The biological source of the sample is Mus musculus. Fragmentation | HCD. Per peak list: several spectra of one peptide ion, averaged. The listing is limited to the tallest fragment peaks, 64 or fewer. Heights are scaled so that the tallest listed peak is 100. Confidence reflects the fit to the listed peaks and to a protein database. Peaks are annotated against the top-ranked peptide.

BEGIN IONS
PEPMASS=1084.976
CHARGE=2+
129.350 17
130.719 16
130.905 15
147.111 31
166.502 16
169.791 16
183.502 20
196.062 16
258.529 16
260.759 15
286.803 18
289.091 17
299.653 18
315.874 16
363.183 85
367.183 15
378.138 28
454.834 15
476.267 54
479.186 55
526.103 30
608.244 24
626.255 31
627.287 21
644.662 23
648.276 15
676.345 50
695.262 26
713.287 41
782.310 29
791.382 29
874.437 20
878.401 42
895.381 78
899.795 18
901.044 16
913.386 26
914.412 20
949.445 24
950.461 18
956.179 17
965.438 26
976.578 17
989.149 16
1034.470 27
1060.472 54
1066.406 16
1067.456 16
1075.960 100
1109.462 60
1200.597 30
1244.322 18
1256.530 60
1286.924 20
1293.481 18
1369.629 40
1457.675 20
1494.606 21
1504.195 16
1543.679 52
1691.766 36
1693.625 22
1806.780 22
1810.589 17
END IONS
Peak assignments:
| m/z | ion |
|---|---|
| 147.111 | y1 +K |
| 363.183 | y3 +SE |
| 476.267 | y4 +I |
| 676.345 | y6 +AE |
| 791.382 | y7 +D |
| 878.401 | y8 +S |
| 949.445 | y9 +A |
| 1109.462 | y10 +C[+57.0215] |
| 1256.530 | y11 +F |
| 1369.629 | y12 +L |
| 1543.679 | y14 +SS |
| 378.138 | b3 +Q[-17.0265]EH |
| 479.186 | b4 +T |
| 626.255 | b5 +F |
| 713.287 | b6 +S |
| 913.386 | b8 +SL |
| 1060.472 | b9 +F |
| 1693.625 | b15 |
| 1806.780 | b16 +I |
| 608.244 | b5-H2O |
| 695.262 | b6-H2O |
| 782.310 | b7-H2O |
| 895.381 | b8-H2O |
| 1075.960 | precursor-H2O++ |
| 950.461 | y9 isotope |
Peptide candidates:
1. Q[-17.0265]EHTFSSLFC[+57.0215]ASDAEISEK (confidence 0.99)
Bonds covered: 14 of 18